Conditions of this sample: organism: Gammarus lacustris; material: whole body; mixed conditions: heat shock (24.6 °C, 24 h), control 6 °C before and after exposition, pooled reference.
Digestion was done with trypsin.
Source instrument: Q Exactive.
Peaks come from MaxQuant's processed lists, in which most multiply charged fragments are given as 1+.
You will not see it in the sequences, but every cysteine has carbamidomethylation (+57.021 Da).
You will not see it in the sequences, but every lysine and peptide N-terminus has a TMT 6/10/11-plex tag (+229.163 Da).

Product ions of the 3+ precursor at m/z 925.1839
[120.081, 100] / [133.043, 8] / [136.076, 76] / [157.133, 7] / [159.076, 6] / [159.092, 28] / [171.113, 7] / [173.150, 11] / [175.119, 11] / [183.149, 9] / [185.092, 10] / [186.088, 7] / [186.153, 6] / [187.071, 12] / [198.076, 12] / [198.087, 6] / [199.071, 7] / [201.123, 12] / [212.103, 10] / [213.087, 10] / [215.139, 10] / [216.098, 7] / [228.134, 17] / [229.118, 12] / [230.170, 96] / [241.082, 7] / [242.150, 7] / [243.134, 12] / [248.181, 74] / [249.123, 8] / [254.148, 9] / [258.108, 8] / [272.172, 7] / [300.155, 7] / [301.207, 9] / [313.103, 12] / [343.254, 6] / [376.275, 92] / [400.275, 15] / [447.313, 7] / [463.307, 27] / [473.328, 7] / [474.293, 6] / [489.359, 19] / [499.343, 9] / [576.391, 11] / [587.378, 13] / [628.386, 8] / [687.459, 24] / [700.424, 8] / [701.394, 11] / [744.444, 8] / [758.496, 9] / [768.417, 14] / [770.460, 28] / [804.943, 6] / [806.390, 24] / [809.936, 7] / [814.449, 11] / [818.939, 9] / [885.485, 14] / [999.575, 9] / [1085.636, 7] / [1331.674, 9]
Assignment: AVVGEEALTSDDLLYLEFLSK at M+3 80%
Peaks accounted for:
120.081 F immonium
136.076 Y immonium
230.170 cleaved tag
301.207 b1+
376.275 y1+
400.275 b2+
463.307 y2+
474.293 y6-H2O++
499.343 b3+
576.391 y3+
814.449 b6+
885.485 b7+